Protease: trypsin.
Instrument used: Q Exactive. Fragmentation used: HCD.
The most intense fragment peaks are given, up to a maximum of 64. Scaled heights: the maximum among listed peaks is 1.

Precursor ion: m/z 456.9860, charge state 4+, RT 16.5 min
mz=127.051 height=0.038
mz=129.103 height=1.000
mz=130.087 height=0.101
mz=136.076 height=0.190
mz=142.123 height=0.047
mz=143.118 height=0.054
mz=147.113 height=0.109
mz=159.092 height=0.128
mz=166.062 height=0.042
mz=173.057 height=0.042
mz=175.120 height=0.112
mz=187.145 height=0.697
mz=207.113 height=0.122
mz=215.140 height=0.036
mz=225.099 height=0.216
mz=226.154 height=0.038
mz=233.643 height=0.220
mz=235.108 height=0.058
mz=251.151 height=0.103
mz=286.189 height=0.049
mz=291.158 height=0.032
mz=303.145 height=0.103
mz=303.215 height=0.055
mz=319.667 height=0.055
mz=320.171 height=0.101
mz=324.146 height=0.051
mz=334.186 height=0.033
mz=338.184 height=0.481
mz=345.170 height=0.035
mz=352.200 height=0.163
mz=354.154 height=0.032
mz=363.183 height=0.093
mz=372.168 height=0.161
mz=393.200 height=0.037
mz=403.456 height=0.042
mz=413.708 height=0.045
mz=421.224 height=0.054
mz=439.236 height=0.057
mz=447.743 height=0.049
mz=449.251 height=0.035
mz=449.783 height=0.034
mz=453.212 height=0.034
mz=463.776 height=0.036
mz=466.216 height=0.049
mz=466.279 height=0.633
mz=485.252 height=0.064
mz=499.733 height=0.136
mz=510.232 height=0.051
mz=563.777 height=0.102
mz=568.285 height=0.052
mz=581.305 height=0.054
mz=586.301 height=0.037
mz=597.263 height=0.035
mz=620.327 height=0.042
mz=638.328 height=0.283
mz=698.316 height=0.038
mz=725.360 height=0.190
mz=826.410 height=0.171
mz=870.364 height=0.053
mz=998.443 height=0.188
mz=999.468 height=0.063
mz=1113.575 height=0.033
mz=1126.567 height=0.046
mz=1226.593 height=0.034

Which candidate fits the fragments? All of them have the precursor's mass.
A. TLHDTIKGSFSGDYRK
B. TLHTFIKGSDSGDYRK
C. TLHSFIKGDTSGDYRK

Choice C, TLHSFIKGDTSGDYRK.

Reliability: confident
Matched peaks:
* 129.103 = y1-H2O
* 187.145 = a2
* 466.279 = y3
* 338.184 = int. LHS
* 638.328 = y5
* 233.643 = y3^2+
* 225.099 = int. HS
* 136.076 = imm. Y
* 725.360 = y6
* 826.410 = y7
* 352.200 = b3
* 372.168 = int. HSF
* 499.733 = y9^2+
* 207.113 = int. SF-CO
* 147.113 = y1
* 251.151 = int. LH
* 563.777 = y10^2+
* 320.171 = int. YR
* 130.087 = y1-NH3
* 363.183 = y6^2+
* 485.252 = int. LHSF
* 235.108 = int. SF
* 439.236 = b4
* 319.667 = y5^2+
* 303.215 = y2
* 581.305 = y4
* 421.224 = b4-H2O
* 568.285 = b5-H2O
* 286.189 = y2-NH3
* 413.708 = y7^2+
* 620.327 = y11^2+
* 173.057 = int. GD
* 403.456 = y14^4+
* 586.301 = b5
* 215.140 = b2
* 449.251 = y3-NH3
* 334.186 = b3-H2O
* 354.154 = int. HSF-H2O
* 291.158 = y4^2+